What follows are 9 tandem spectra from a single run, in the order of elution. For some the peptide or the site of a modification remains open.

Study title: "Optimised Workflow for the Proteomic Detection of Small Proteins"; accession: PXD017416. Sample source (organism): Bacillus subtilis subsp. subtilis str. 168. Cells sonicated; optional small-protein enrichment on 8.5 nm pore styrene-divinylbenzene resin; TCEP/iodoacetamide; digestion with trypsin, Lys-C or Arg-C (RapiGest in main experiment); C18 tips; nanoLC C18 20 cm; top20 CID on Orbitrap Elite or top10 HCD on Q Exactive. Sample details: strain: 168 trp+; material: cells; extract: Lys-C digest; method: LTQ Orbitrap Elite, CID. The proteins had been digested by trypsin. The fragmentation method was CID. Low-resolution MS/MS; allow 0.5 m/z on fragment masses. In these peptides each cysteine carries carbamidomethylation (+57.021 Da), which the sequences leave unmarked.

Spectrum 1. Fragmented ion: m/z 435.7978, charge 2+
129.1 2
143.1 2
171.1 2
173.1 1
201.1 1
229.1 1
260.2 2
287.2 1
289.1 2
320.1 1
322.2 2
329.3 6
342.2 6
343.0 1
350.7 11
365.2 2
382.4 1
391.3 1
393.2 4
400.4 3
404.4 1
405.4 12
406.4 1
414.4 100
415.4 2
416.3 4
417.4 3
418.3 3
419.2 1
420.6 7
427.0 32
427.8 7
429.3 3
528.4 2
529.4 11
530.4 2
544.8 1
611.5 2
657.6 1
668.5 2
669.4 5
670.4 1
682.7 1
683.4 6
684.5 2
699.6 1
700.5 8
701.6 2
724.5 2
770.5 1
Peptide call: AVK[Carbamyl]IRLK - 0.90
Protein match: Small ribosomal subunit protein bS16 (rpsP, P21474)
Interpreted peaks:
143.1 → a2
342.2 → b3
350.7 → y5++
400.4 → y6++
416.3 → y3
427.0 → parent-H2O++
529.4 → y4
530.4 → y4 iso1
683.4 → y5-NH3
684.5 → y5-NH3 iso1
700.5 → y5
701.6 → y5 iso1

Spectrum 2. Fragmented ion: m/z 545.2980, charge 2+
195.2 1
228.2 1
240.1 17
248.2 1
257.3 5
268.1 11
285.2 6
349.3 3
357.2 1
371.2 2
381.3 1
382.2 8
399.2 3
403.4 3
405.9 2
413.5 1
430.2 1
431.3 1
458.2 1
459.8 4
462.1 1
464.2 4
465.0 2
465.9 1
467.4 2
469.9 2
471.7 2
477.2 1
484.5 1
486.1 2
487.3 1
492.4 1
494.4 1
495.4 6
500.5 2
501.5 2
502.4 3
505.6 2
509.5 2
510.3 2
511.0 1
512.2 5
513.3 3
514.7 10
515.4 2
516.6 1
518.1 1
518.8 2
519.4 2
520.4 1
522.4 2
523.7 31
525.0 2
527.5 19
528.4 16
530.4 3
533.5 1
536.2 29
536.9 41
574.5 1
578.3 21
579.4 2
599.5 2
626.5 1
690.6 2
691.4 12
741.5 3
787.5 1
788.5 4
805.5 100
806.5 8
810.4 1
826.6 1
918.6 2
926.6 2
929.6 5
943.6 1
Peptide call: K[Carbamyl]ININDTTK - 0.55; or [Carbamyl]-KININDTTK - 0.35
Protein match: Succinate dehydrogenase flavoprotein subunit (sdhA, P08065)
Interpreted peaks, assuming the first:
257.3 → a2
268.1 → b2-NH3
285.2 → b2
349.3 → y3
371.2 → a3
382.2 → b3-NH3
399.2 → b3
403.4 → y7++
459.8 → y8++
464.2 → y4
495.4 → b4-NH3
512.2 → b4
536.2 → parent-H2O++
578.3 → y5
579.4 → y5 iso1
691.4 → y6
741.5 → b6
788.5 → y7-NH3
805.5 → y7
806.5 → y7 iso1
918.6 → y8

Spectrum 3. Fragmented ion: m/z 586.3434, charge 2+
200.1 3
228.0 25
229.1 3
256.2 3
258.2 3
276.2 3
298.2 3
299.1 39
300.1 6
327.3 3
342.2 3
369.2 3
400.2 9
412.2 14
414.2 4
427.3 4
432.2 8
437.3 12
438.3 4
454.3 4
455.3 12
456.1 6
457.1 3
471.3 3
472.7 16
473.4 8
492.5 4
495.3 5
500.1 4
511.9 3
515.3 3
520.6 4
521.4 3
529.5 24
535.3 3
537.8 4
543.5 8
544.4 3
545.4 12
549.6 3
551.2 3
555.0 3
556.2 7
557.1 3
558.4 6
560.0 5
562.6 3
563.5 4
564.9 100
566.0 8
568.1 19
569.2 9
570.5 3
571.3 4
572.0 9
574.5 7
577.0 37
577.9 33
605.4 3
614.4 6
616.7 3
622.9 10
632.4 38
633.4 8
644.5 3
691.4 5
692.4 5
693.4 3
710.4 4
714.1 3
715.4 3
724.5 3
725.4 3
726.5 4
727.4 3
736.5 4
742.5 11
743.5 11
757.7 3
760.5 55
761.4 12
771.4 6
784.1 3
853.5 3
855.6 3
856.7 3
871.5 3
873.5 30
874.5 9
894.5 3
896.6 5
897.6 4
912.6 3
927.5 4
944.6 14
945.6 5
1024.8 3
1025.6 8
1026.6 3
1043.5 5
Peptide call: [Carbamyl]-ALAIQSLREK - 0.90
Protein match: DNA polymerase I (polA, O34996)
Interpreted peaks:
200.1 → a2
228.0 → b2
276.2 → y2
299.1 → b3
412.2 → b4
432.2 → y3
437.3 → y7++
472.7 → y8++
529.5 → y9++
545.4 → y4
577.0 → parent-H2O++
614.4 → y5-H2O
632.4 → y5
633.4 → y5 iso1
742.5 → y6-H2O
760.5 → y6
761.4 → y6 iso1
855.6 → y7-H2O
873.5 → y7
874.5 → y7 iso1
896.6 → b8
927.5 → y8-NH3
944.6 → y8
945.6 → y8 iso1
1025.6 → b9
1026.6 → b9 iso1

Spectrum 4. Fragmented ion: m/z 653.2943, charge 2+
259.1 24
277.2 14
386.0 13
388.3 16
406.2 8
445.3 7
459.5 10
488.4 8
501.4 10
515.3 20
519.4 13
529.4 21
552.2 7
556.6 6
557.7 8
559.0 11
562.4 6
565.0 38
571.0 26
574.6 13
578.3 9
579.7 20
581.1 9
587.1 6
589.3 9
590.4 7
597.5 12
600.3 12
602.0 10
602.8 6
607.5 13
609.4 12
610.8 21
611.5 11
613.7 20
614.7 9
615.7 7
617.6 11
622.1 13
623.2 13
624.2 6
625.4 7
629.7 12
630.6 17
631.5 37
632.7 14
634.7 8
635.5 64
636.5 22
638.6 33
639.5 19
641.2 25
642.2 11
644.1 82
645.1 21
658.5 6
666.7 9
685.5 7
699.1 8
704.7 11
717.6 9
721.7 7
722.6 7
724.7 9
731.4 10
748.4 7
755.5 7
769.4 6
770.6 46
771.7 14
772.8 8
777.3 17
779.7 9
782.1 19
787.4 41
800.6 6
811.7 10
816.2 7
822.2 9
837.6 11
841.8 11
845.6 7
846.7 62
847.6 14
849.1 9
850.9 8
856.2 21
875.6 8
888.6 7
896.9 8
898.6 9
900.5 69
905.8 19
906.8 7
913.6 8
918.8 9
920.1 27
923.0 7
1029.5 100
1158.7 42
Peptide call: [Carbamyl]-SRIEEELEEE - 0.75
Interpreted peaks:
259.1 → a2 or y2-H2O
277.2 → y2
406.2 → y3
501.4 → a4
529.4 → b4
644.1 → parent-H2O++
658.5 → b5
769.4 → b6-H2O
777.3 → y6
787.4 → b6
900.5 → b7
1029.5 → b8
1158.7 → b9

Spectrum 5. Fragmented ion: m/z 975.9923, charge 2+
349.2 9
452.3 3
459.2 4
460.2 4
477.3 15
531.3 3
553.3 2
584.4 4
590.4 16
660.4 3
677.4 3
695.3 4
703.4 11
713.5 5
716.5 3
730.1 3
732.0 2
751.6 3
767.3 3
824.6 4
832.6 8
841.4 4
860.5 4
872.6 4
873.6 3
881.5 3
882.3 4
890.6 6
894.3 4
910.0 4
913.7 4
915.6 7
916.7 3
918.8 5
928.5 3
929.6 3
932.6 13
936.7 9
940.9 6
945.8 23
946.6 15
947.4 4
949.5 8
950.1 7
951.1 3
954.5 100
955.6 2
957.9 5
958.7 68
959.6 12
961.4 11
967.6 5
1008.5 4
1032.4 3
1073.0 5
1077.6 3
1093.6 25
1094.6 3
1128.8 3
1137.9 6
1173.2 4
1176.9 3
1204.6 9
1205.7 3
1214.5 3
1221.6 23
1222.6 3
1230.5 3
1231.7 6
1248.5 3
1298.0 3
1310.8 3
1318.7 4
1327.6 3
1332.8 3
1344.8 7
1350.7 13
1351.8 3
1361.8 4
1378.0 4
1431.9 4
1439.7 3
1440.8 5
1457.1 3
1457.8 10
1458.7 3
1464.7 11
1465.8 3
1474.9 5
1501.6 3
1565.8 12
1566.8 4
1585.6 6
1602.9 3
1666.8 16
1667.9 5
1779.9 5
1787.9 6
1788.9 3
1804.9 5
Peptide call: [Carbamyl]-KITTNEQFNELIQSDK - 0.80; or K[Carbamyl]ITTNEQFNELIQSDK - 0.10
Protein match: Thioredoxin-like protein YdbP (ydbP, P96611)
Interpreted peaks, assuming the first:
349.2 → y3
460.2 → y4-NH3
477.3 → y4
584.4 → b5-NH3
590.4 → y5
703.4 → y6
713.5 → b6-NH3
832.6 → y7
841.4 → b7-NH3
928.5 → y8-H2O
946.6 → y8
1093.6 → y9
1094.6 → y9 iso1
1204.6 → y10-NH3
1205.7 → y10-NH3 iso1
1221.6 → y10
1222.6 → y10 iso1
1231.7 → b10-NH3
1344.8 → b11-NH3
1350.7 → y11
1351.8 → y11 iso1
1361.8 → b11
1457.8 → b12-NH3
1458.7 → b12-NH3 iso1
1464.7 → y12
1465.8 → y12 iso1
1474.9 → b12
1565.8 → y13
1566.8 → y13 iso1
1602.9 → b13
1666.8 → y14
1667.9 → y14 iso1
1779.9 → y15
1787.9 → b15-NH3
1788.9 → b15-NH3 iso1
1804.9 → b15

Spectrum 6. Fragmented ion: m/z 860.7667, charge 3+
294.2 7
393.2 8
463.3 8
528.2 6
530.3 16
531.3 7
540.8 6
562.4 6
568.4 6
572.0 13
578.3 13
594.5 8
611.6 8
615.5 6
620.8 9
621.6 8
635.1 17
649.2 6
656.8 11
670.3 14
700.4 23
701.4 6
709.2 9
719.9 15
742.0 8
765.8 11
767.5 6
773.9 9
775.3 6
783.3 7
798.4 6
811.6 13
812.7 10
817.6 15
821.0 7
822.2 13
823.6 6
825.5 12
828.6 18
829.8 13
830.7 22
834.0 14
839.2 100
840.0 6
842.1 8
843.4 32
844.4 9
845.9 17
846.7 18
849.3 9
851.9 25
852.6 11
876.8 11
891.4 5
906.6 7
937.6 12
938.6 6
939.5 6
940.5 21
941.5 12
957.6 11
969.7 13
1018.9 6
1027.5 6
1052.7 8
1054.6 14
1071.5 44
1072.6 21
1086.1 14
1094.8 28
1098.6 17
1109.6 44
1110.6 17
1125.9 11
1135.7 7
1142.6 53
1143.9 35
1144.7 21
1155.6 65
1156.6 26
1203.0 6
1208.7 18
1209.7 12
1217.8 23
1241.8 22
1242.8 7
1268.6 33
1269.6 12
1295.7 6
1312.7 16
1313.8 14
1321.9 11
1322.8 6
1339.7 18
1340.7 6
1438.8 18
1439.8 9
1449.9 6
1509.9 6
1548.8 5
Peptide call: [Carbamyl]-LEYRGYDSAGIAVANEQGIHVFK - 0.55
Interpreted peaks:
294.2 → y2
393.2 → y3
530.3 → y4
531.3 → y4 iso1
572.0 → y10++
578.3 → b10++
635.1 → b11++
656.8 → y12++
670.3 → b12++
700.4 → y6
701.4 → y6 iso1
719.9 → b13++
742.0 → y14++
821.0 → y16++
825.5 → b6
828.6 → y7
940.5 → b7
941.5 → b7 iso1
957.6 → y8
969.7 → b18++
1027.5 → b8
1071.5 → y9
1072.6 → y9 iso1
1094.8 → b20++
1098.6 → b9
1142.6 → y10
1143.9 → b21++
1155.6 → b10
1156.6 → b10 iso1
1208.7 → b22-H2O++
1217.8 → b22++
1241.8 → y11
1242.8 → y11 iso1
1268.6 → b11
1269.6 → b11 iso1
1295.7 → y12-NH3
1312.7 → y12
1313.8 → y12 iso1
1339.7 → b12
1340.7 → b12 iso1
1438.8 → b13
1439.8 → b13 iso1
1509.9 → b14

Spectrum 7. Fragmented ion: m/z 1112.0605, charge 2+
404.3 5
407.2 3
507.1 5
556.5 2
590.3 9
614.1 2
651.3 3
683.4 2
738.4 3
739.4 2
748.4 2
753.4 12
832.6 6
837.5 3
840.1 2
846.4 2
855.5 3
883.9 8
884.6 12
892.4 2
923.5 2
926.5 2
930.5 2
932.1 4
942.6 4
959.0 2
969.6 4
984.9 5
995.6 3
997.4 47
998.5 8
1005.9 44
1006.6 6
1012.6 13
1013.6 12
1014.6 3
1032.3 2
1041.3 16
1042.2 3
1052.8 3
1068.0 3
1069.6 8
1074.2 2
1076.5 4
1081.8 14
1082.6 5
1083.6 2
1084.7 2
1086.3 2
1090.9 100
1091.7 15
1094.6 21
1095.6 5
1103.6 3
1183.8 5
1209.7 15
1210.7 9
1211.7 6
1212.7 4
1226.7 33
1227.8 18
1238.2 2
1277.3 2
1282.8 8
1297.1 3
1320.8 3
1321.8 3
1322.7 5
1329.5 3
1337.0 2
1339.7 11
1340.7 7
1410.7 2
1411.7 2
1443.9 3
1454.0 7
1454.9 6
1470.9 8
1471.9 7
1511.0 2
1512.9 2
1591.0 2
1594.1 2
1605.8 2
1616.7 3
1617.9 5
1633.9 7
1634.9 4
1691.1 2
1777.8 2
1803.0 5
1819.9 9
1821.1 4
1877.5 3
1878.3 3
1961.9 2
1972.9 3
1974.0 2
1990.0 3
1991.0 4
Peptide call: [Carbamyl]-VAPPFRTAEVDIMYGEGISK - 0.85
Protein match: Protein RecA (recA, P16971)
Interpreted peaks:
404.3 → y4
590.3 → y6
753.4 → y7
855.5 → a8
884.6 → y8
995.6 → b9-NH3
997.4 → y9
998.5 → y9 iso1
1005.9 → y18++
1012.6 → b9
1041.3 → y19++
1094.6 → b10-NH3 or y10-H2O
1209.7 → b11-NH3
1210.7 → b11-NH3 iso1
1226.7 → b11
1227.8 → b11 iso1
1321.8 → b12-H2O
1339.7 → b12
1470.9 → b13
1471.9 → b13 iso1
1512.9 → y14
1633.9 → b14
1634.9 → b14 iso1
1803.0 → b16-NH3
1819.9 → b16
1821.1 → b16 iso1
1972.9 → b18-NH3
1974.0 → b18-NH3 iso1
1990.0 → b18
1991.0 → b18 iso1

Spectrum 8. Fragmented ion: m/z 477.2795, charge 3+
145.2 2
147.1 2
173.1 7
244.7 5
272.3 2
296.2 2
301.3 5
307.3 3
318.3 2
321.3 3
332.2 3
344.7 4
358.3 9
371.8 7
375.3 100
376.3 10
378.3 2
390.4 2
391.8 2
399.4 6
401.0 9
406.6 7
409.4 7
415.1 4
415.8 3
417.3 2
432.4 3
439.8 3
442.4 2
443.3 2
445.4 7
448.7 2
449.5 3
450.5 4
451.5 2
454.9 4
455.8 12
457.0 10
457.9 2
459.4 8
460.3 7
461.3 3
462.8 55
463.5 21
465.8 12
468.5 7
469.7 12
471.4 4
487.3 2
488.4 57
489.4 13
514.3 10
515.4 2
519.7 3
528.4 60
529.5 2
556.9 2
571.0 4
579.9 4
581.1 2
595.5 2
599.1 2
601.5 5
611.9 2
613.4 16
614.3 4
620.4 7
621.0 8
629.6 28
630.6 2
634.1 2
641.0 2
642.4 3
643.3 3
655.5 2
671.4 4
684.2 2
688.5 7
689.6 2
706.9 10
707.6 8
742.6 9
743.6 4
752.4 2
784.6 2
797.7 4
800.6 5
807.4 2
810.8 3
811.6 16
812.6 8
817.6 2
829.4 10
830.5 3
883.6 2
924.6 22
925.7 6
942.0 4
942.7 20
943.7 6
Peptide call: TAVELVESLLGK[Carbamyl]K - 0.90
Protein match: Arginase (rocF, P39138)
Interpreted peaks:
173.1 → b2
272.3 → b3
318.3 → y2
344.7 → y6++
358.3 → y3-NH3
375.3 → y3
376.3 → y3 iso1
409.4 → y7++
462.8 → b9-H2O++
488.4 → y4
489.4 → y4 iso1
514.3 → b5
528.4 → b10++
579.9 → y10++
601.5 → y5
613.4 → b6
614.3 → b6 iso1
629.6 → y11++
642.4 → b12++
688.5 → y6
689.6 → y6 iso1
742.6 → b7
743.6 → b7 iso1
829.4 → b8
830.5 → b8 iso1
924.6 → b9-H2O
925.7 → b9-H2O iso1
942.7 → b9
943.7 → b9 iso1

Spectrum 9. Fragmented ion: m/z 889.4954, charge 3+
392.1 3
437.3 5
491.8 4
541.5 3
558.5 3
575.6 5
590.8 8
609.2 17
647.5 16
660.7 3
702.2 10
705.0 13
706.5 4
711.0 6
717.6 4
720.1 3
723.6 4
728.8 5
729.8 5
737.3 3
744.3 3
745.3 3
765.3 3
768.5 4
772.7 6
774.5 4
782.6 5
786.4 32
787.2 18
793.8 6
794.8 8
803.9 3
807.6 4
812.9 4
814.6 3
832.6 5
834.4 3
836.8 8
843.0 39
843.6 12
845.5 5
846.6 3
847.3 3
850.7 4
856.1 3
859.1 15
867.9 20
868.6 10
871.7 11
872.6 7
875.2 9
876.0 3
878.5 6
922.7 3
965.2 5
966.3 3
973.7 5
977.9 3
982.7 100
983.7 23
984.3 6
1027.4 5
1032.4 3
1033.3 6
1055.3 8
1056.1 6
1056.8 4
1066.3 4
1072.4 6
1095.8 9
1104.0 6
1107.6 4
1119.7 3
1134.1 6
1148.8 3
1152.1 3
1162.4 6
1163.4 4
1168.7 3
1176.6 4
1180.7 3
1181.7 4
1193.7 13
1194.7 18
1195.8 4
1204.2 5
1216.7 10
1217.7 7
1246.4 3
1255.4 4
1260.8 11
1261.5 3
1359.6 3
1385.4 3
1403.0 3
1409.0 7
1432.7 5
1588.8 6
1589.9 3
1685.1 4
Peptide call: [Carbamyl]-NKGVQLVLDAVLDYLPAPTDVAAIK - 0.70
Interpreted peaks:
647.5 → b12++
705.0 → b13++
717.6 → y7
744.3 → y14++
782.6 → b7
786.4 → b14++
793.8 → y15++
814.6 → y8
843.0 → b15++
982.7 → y10
983.7 → y10 iso1
1095.8 → y11
1168.7 → b22++
1255.4 → y24++
1260.8 → b24++
1409.0 → b13
1685.1 → b15